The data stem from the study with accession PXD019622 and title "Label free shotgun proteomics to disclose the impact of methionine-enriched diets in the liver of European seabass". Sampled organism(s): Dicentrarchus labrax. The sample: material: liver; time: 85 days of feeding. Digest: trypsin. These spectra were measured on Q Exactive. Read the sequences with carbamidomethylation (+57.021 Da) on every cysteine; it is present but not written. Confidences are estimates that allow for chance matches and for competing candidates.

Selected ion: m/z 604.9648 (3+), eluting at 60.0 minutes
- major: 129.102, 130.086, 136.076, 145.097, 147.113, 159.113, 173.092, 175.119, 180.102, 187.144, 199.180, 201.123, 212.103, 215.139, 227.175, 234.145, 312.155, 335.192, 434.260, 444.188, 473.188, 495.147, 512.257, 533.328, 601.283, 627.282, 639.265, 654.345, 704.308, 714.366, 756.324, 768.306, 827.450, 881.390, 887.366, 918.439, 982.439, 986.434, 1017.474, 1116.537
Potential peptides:
* KLEDDILVMEDHNNK (confidence 0.99)
Modified residues: none
Molecular formula: C76H125N21O28S
Calculated monoisotopic mass: 1811.8724 Da
Precursor mass error: +0.1 ppm
Matched intensity: 39%
Bond coverage: 8 of 14
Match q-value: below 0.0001
Taxon: Dicentrarchus labrax
Neutral mass: 1811.873 Da
Order taken from the database: K1-D5, H12-N14
Labelled peaks:
  129.102 y1-H2O
  130.086 y1-NH3
  147.113 y1
  444.188 y7^2+
  473.188 int. LEDD
  512.257 y4
  601.283 b5
  627.282 y5
  714.366 b6
  756.324 y6
  827.450 b7
  887.366 y7
  986.434 y8